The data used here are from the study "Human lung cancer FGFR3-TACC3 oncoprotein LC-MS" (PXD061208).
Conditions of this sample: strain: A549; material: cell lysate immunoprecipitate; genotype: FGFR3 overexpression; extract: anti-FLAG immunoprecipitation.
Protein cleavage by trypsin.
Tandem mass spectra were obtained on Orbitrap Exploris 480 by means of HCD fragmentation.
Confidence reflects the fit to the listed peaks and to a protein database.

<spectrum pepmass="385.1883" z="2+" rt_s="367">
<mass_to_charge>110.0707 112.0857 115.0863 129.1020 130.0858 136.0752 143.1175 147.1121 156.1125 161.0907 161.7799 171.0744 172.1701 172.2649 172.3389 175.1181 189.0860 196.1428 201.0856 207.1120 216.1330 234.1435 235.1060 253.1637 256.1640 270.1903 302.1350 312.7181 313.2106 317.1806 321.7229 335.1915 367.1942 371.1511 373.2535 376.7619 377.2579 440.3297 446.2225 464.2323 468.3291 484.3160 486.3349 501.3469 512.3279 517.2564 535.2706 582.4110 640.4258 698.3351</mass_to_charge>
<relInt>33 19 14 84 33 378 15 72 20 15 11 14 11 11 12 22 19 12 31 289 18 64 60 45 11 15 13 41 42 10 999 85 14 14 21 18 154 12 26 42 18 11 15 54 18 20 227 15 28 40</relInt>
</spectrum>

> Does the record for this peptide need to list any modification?
Nope.

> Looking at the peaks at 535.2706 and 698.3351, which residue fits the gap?
Peak-to-peak difference 163.0645; matches tyrosine (Y), residue mass 163.0633.

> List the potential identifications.
AYAETSK
Match confidence: very strong, 99%

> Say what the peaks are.
Y immonium at 136.08, a2 at 207.11, y5 at 535.27, y3 at 335.19, y1-H2O at 129.10, y1 at 147.11, y2 at 234.14, b2 at 235.11, y4 at 464.23, y6 at 698.34, y1-NH3 at 130.09, int AE at 201.09, y4-H2O at 446.22, y5-H2O at 517.26, int TS at 189.09, y2-H2O at 216.13, int TS-CO at 161.09, int TS-H2O at 171.07, int AET at 302.14, y3-H2O at 317.18

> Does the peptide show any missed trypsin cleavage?
Missed sites: 0.

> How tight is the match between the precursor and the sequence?
The calculated m/z comes out at 385.1900, for an error of -4.3 ppm.

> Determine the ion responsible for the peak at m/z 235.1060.
What appears at m/z 235.1060 is b2, namely the first 2 residues (AY), charge 1+.

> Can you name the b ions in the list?
b2.